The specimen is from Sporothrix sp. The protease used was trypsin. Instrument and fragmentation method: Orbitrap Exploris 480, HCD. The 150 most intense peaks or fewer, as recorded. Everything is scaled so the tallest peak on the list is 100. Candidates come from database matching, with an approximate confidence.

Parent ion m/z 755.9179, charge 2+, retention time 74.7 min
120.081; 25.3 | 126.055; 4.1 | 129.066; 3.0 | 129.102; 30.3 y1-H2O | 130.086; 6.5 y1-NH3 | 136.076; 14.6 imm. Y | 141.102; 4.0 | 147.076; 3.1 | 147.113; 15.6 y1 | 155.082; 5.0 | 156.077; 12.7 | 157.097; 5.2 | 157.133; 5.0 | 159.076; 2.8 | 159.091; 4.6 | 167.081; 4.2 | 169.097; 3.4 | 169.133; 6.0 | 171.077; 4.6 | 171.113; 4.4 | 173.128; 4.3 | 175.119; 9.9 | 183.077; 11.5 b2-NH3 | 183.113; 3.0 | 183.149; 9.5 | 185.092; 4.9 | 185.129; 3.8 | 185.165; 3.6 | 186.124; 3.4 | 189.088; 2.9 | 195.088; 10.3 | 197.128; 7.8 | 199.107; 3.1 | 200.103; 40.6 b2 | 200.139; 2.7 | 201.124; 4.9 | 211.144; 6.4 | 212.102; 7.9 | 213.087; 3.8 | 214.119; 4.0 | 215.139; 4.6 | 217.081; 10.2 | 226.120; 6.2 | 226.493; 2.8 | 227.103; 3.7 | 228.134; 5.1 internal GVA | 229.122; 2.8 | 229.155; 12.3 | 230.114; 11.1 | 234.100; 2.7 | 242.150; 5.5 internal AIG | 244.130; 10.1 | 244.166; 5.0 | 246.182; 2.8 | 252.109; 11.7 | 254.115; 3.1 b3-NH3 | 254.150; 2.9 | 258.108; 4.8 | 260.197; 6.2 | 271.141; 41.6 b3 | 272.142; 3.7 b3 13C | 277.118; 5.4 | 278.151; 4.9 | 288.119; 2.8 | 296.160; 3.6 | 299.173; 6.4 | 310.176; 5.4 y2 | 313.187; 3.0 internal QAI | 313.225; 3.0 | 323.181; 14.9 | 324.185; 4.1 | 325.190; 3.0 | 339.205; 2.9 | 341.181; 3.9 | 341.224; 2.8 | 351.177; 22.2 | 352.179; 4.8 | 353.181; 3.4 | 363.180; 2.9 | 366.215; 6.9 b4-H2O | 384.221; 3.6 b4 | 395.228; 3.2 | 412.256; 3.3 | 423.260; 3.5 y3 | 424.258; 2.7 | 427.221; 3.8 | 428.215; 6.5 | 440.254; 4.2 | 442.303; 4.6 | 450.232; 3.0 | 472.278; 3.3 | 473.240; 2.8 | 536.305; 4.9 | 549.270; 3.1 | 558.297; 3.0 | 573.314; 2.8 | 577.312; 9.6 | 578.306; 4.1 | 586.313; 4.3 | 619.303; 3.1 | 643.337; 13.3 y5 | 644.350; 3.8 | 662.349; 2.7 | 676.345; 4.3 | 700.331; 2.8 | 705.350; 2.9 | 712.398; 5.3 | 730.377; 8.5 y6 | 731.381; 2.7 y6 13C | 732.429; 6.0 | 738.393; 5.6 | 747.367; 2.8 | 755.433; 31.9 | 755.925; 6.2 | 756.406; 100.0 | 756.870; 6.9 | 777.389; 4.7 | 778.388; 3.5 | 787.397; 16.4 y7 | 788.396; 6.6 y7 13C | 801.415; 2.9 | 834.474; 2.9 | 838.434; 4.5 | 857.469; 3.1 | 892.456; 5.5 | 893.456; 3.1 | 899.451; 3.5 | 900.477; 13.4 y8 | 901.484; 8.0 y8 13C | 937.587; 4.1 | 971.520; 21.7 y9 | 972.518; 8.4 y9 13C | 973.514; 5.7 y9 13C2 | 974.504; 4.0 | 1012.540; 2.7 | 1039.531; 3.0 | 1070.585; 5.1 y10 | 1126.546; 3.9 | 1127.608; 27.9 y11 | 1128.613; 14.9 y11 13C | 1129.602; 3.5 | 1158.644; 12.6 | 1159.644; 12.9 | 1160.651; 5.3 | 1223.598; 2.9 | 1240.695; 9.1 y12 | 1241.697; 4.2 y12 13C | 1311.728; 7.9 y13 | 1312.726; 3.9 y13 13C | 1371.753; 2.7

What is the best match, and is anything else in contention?
AQAIGVAIGSGYLYK
Estimated confidence: near certain, 99%

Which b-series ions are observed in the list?
b2, b3 and b4.